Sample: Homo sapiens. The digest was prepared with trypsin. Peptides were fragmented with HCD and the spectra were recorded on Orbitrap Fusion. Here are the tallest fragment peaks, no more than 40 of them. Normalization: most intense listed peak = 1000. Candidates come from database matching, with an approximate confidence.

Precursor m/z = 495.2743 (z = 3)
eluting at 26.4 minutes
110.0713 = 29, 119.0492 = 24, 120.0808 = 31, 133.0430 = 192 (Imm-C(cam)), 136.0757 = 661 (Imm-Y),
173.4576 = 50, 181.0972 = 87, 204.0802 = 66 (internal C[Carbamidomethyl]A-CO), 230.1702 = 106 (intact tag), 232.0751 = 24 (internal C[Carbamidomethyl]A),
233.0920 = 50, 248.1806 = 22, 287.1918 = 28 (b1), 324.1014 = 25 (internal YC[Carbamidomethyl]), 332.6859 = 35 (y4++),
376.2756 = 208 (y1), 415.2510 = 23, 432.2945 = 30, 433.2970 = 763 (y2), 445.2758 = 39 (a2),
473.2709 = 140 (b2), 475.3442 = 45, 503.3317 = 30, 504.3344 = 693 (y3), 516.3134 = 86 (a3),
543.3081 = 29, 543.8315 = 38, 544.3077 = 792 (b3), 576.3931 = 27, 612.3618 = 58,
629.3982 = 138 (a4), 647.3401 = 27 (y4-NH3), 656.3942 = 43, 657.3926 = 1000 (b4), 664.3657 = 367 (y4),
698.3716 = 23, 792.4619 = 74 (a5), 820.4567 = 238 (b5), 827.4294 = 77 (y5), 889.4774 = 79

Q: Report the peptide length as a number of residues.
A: Peptide length = 9 residues.

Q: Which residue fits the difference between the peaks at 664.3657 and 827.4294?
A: Subtraction gives 163.0637, which matches the residue mass of tyrosine (Y) (163.0633).

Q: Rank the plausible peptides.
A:
  [TMT6plex]-GWALYC[Carbamidomethyl]AGK[TMT6plex] [99%]

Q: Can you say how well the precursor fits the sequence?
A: The theoretical value, m/z 495.2759, yields a relative error of -3.3 ppm.